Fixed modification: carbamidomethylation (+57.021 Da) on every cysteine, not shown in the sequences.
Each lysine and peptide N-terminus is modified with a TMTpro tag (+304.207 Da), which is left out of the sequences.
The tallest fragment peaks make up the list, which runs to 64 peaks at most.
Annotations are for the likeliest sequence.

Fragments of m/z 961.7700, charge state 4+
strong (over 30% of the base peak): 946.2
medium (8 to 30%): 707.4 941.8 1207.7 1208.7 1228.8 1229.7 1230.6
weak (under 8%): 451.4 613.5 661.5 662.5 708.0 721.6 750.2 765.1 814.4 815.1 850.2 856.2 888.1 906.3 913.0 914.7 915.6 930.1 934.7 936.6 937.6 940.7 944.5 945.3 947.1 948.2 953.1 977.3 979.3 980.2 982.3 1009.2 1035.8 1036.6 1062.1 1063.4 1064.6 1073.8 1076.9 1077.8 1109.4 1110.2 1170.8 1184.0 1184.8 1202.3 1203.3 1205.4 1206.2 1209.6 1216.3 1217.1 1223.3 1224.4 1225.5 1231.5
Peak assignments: 451.4 [y_1] | 661.5 [y_3] | 662.5 [y_3 isotope] | 707.4 [y_9++] | 888.1 [y_12++] | 1009.2 [y_14++] | 1202.3 [y_18++] | 1216.3 [b_16++]
Best candidate: KLNFNSEGEAEELM[+15.9949]VDNWRPAQPLK
Confidence: 99%
Mods: oxidation on M14
Chemical formula: C152[13C]21H274N38[15N]6O51S
Calculated mass: 3843.0447 Da
Cleavages seen: 6 of 24
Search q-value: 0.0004
From protein: Carbonic anhydrase 2 (Ca2, P27139)
Precursor neutral mass: 3843.051 Da

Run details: Taxon: Rattus norvegicus. Conditions of this sample: material: neurointermediate lobe of pituitary; strain: Sprague Dawley; fraction: 10. The proteins had been digested by trypsin. Note that the data were acquired on Orbitrap Fusion Lumos with CID fragmentation. Fragment tolerance: 0.5 m/z.